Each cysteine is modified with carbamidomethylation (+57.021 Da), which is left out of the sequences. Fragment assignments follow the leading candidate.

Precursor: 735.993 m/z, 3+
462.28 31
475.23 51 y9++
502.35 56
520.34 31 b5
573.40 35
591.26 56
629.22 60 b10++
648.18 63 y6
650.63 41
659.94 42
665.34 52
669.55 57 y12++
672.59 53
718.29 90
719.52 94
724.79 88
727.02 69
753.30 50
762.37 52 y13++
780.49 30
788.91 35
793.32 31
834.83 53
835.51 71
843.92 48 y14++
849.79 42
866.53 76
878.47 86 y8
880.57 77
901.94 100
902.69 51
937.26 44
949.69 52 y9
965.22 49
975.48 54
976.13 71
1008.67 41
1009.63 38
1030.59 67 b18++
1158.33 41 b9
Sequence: EDAGFYWCEVATEDSSVLK (0.90)
Modified residues: only the fixed ones | Chemical formula: C97H140N22O35S | Theoretical neutral mass: 2204.9572 Da | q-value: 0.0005 | Protein match: High affinity immunoglobulin gamma Fc receptor I (Fcgr1, P26151) | Observed mass: 2204.957 Da

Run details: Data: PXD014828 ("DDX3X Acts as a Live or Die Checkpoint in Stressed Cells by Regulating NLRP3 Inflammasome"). Source organism: Mus musculus. The sample: material: bone marrow-derived macrophages; extract: antibody immunoprecipitate, in-gel trypsin/LysC digest. Protein digestion was performed with trypsin. For these measurements the instrument was Q Exactive. Expect fragment mass errors of up to 0.5 m/z.